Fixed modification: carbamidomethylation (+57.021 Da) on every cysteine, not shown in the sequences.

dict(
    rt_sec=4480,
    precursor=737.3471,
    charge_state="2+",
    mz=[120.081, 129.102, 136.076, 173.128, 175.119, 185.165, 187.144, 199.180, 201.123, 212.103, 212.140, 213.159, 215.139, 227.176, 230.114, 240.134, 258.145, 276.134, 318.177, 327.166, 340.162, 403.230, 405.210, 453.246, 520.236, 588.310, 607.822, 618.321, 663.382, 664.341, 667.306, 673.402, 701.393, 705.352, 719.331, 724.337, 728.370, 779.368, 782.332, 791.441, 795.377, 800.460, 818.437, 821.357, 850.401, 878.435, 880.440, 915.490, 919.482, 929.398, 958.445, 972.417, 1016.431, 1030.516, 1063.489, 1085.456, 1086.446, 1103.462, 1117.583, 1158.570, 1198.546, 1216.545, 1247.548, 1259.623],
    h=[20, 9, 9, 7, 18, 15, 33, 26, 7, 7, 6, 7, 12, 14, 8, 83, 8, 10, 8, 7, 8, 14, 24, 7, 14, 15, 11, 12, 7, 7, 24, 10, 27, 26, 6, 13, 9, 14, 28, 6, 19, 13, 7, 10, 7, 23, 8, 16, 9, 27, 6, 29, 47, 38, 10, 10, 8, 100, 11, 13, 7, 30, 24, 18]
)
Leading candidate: GTVLSSFDFDSNGK
Assignment confidence: 99%
Other contenders: none in contention
Chemical formula: C64H96N16O24
Monoisotopic mass: 1472.6783 Da
Bond coverage: 9 of 13
Source protein: monodehydroascorbate reductase (NADH) (KIW84_035069, A0A9D5B5F5)
Organism: Pisum sativum
Precursor neutral mass: 1472.680 Da
Interpreted peaks: F immonium = 120.081; y(1)-H2O = 129.102; int TV-CO = 173.128; int TV = 201.123; b(3)-H2O = 240.134; b(3) = 258.145; y(3) = 318.177; y(4) = 405.210; y(5) = 520.236; y(6) = 667.306; y(7) = 782.332; y(8) = 929.398; y(9) = 1016.431; y(10)-H2O = 1085.456; y(10)-NH3 = 1086.446; y(10) = 1103.462; y(11)-H2O = 1198.546; y(11) = 1216.545
Probably mixed in: VLPNGAISADGPPTTLSGTGIDR (3+, m/z 737.05): y(1) = 175.119; b(2) = 213.159; y(3) = 403.230; y(6) = 618.321; y(7) = 705.352; y(8) = 818.437; y(9) = 919.482; y(11) = 1117.583

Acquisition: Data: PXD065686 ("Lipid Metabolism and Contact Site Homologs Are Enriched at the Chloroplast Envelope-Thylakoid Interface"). Organism(s): Lathyrus oleraceus. The sample: material: chloroplast membrane fraction; extract: sucrose gradient membrane fraction, in-gel tryptic digest. Protease: trypsin. The instrument in this experiment was Orbitrap Eclipse.